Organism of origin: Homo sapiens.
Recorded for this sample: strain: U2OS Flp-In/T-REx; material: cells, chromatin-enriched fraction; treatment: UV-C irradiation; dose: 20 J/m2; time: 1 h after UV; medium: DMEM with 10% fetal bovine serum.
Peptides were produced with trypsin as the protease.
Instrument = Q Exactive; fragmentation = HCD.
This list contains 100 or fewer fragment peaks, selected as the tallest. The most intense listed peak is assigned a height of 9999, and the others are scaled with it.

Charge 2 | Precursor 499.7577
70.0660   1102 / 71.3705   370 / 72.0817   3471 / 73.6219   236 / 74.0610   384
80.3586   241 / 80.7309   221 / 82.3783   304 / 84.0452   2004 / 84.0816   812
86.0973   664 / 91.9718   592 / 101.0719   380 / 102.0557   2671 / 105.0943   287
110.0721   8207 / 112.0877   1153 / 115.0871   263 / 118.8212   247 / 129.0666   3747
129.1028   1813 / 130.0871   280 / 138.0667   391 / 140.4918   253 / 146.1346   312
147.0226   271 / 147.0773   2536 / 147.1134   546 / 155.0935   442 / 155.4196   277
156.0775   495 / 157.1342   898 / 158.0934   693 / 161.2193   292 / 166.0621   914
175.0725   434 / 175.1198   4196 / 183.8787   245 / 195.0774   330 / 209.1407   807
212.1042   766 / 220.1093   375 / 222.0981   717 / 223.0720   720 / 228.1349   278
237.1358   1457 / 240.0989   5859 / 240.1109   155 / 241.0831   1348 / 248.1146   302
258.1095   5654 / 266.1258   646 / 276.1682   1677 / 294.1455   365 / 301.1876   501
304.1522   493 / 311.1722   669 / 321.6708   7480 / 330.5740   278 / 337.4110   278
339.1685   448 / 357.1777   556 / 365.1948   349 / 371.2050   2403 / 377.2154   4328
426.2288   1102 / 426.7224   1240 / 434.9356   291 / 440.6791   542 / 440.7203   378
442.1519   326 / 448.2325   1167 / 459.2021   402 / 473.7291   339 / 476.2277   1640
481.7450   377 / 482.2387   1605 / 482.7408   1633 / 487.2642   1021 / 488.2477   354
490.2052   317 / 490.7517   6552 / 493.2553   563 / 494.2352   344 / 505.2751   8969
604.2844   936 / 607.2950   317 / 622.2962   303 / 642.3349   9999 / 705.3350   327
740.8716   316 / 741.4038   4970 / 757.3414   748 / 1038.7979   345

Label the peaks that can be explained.
175.1198 y1, 276.1682 y2, 377.2154 y3, 505.2751 y4, 642.3349 y5, 321.6708 y5^2, 741.4038 y6, 371.2050 y6^2, 258.1095 b2, 357.1777 b3, 494.2352 b4, 622.2962 b5, 158.0934 y1-NH3, 487.2642 y4-H2O, 488.2477 y4-NH3, 426.2288 y7-H2O^2, 426.7224 y7-NH3^2, 240.0989 b2-H2O, 241.0831 b2-NH3, 339.1685 b3-H2O, 476.2277 b4-H2O, 604.2844 b5-H2O, 705.3350 b6-H2O, 102.0557 a1, 490.7517 precursor-H2O^2, 209.1407 internal VH-CO, 228.1349 internal QV, 237.1358 internal VH, 266.1258 internal HQ, 365.1948 internal QVH, 493.2553 internal QVHQ, 72.0817 imm(V), 74.0610 imm(T), 84.0452 imm(E-H2O), 101.0719 imm(Q), 110.0721 imm(H), 112.0877 imm(R-NH3)

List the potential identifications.
EQVHQTTR (99%)

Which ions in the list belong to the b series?
b2, b3, b4 and b5.

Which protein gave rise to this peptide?
Keratin, type I cytoskeletal 17 (KRT17, Q04695), residues 425 to 432.

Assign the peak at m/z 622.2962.
Peak m/z 622.2962 -> b5: the first 5 residues (EQVHQ), charge 1+.

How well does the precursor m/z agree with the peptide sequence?
A theoretical m/z of 499.7543 puts the error at +6.7 ppm.